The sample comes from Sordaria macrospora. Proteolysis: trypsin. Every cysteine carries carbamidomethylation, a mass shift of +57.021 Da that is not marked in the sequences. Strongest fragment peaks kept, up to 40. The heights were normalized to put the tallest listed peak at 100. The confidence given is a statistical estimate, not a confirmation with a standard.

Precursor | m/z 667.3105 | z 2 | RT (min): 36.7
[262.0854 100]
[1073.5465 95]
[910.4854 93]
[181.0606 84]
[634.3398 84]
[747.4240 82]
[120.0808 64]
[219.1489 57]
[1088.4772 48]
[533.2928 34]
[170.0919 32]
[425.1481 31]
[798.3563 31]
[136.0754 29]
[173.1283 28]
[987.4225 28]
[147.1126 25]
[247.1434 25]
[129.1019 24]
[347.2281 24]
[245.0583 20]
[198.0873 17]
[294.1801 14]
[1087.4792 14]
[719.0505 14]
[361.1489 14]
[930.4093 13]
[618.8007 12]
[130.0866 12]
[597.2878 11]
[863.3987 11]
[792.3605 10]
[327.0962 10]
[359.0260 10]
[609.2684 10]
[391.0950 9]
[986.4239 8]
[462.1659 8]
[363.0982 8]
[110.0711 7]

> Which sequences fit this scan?
VFTGMSNTSDFK
P(correct): 0.99
Other candidates: none in contention

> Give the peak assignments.
immonium F 120.0808, a2 219.1489, y7 798.3563, y1 147.1126, b2 247.1434, y1-H2O 129.1019, y2 294.1801, y10 1087.4792, y1-NH3 130.0866, y5 597.2878, y9 986.4239
Probable co-eluting peptide: NM(+15.99)YYITGESIK (2+), giving b2 262.0854, y3 347.2281, b3 425.1481, y5 533.2928, y6 634.3398, y7 747.4240, y8 910.4854, y9 1073.5465